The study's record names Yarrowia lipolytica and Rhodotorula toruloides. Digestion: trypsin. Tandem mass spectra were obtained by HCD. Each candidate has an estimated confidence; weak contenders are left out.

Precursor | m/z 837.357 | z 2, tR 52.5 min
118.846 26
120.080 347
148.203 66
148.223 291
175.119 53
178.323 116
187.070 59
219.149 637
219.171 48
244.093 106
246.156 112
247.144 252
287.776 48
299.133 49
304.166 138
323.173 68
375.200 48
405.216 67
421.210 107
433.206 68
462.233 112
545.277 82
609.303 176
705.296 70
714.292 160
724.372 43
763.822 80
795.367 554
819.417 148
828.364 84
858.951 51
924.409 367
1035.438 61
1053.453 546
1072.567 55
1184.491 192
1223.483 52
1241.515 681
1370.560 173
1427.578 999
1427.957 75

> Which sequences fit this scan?
FVGEGMEEGEFSEAR [99%]

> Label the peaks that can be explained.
{"120.080": "imm. F", "175.119": "y1+", "187.070": "internal GE", "219.149": "a2+", "244.093": "internal GEG", "246.156": "y2+", "247.144": "b2+", "304.166": "b3+", "375.200": "y3+", "405.216": "a4+", "433.206": "b4+", "462.233": "y4+", "609.303": "y5+", "705.296": "y13-H2O++", "714.292": "y13++", "763.822": "y14++", "795.367": "y7+", "828.364": "prec-H2O++", "924.409": "y8+", "1035.438": "y9-H2O+", "1053.453": "y9+", "1184.491": "y10+", "1241.515": "y11+", "1370.560": "y12+", "1427.578": "y13+"}